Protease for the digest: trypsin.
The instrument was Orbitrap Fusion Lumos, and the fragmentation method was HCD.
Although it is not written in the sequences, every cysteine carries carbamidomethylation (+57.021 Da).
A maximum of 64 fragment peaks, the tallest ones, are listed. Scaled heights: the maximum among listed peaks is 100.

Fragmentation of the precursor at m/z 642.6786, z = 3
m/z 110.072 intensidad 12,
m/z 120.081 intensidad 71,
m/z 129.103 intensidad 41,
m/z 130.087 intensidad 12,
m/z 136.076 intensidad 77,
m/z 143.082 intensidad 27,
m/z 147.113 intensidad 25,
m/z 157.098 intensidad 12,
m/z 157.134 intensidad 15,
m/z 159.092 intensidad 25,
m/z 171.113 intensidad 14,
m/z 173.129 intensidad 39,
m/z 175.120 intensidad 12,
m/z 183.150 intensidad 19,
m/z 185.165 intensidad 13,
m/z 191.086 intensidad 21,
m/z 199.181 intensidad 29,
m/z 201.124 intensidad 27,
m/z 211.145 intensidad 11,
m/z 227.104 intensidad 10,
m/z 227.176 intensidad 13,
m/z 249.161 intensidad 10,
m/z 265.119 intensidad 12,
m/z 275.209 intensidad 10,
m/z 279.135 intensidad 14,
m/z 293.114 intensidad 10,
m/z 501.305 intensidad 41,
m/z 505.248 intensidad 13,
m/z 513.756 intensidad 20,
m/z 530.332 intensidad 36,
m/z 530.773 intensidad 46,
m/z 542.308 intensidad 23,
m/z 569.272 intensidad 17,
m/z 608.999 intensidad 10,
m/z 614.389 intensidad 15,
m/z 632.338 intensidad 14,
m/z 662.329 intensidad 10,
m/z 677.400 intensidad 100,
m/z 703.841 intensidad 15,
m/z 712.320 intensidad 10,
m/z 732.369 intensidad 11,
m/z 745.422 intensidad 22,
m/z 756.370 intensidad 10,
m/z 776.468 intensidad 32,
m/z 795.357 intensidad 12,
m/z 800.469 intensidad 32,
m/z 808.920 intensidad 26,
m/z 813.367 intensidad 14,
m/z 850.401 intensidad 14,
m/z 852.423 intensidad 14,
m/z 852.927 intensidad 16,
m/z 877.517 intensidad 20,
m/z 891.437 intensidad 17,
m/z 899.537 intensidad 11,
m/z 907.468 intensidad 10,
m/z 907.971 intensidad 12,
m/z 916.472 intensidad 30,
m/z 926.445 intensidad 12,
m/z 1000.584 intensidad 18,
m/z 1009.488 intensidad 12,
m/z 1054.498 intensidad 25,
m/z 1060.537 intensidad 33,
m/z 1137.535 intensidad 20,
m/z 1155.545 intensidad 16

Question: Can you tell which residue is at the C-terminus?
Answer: Lysine, K.

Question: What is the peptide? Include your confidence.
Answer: TPGETPETITVWLPEKK
Est. probability: 99%
Runners-up: n/a

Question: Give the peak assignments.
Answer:
ion	m/z
y1-H2O	129.103
y1-NH3	130.087
y1	147.113
W immonium	159.092
a2	171.113
y2	275.209
y4	501.305
y16+++	608.999
y5	614.389
b7	712.320
b8-H2O	795.357
y6	800.469
b8	813.367
y7	899.537
b9	926.445
y8	1000.584
b10-H2O	1009.488